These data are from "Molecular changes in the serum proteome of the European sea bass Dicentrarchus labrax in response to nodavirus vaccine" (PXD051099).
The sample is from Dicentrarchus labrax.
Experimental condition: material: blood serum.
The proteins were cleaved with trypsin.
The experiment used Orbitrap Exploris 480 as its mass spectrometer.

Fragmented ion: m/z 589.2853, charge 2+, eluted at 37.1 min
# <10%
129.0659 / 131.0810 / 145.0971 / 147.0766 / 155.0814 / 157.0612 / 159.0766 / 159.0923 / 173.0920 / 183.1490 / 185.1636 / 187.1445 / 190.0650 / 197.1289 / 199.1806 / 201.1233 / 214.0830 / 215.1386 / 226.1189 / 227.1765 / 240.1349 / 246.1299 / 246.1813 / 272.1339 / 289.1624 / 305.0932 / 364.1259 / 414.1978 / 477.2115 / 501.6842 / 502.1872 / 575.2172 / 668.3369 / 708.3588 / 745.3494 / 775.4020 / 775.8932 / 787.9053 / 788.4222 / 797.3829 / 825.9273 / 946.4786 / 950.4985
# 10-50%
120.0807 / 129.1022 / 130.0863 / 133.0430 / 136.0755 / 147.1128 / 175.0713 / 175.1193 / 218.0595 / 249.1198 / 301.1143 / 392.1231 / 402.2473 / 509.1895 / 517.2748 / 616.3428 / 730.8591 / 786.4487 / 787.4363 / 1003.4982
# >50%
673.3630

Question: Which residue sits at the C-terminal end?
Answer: Arginine, R.

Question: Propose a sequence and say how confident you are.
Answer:
* SSGC[+57.0215]IGVDLNR, 0.99

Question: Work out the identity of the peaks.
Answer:
133.0430  Imm-C(cam)
147.0766  a2+
157.0612  b2-H2O+
175.0713  b2+
175.1193  y1+
190.0650  GC[+57.0215]-CO internal
214.0830  b3-H2O+
218.0595  GC[+57.0215] internal
272.1339  y2-NH3+
289.1624  y2+
305.0932  SGC[+57.0215] internal
392.1231  b4+
402.2473  y3+
517.2748  y4+
616.3428  y5+
673.3630  y6+
786.4487  y7+
946.4786  y8+
1003.4982  y9+

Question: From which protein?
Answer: Carboxypeptidase B2 (plasma) (cpb2, A0A8C4NRF0), residues 249 to 259.

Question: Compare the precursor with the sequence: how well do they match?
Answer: The m/z calculates to 589.2851, so the error is +0.3 ppm.